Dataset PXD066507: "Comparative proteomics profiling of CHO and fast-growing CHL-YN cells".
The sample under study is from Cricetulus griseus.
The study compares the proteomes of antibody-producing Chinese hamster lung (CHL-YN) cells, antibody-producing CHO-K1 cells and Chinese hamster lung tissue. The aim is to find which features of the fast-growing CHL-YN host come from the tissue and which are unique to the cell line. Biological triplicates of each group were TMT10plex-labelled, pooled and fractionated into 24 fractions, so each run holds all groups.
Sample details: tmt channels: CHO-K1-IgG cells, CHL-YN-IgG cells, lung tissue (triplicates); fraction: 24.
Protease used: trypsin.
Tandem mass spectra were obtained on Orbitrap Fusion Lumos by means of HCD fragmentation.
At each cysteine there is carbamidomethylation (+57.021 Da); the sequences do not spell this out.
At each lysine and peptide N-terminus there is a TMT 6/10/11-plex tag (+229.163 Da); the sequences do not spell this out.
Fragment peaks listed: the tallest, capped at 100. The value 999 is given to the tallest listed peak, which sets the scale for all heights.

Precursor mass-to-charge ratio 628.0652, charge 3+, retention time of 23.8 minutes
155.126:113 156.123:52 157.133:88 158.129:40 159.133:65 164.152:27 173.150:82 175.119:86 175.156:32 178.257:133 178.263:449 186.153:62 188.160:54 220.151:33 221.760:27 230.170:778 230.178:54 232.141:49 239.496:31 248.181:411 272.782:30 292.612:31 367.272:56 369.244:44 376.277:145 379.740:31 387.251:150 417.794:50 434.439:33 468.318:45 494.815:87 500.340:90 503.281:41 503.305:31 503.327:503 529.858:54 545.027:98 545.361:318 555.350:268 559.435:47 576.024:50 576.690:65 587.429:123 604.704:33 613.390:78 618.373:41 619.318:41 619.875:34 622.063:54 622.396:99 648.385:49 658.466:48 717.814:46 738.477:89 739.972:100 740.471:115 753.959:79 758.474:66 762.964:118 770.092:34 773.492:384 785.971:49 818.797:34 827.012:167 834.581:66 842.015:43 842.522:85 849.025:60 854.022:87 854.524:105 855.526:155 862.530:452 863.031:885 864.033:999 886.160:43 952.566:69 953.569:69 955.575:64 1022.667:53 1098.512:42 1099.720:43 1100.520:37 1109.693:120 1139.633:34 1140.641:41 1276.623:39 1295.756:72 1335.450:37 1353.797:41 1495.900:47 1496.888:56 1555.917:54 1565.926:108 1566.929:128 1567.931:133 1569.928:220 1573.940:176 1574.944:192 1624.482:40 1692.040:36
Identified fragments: tag ion 230.170, b3 773.492, y6²⁺ 555.350, b3²⁺ 387.251, y1 376.277, b1 587.429, y6 1109.693, prec-H2O³⁺ 13C 622.396, b4-H2O 842.522, b8²⁺ 753.959, y8 1295.756, y3 834.581, y2²⁺ 367.272, prec-H2O³⁺ 622.063, y5 1022.667, y3²⁺ 417.794, y8²⁺ 648.385, b2 658.466, a1 559.435, y4²⁺ 468.318
Rank 1: KADSSTTKK (99%)
Molecular formula: C71[13C]16H152N16[15N]4O24 | Calculated mass: 1881.1707 Da | Share of listed intensity explained: 24% | Stretches of unproven order: none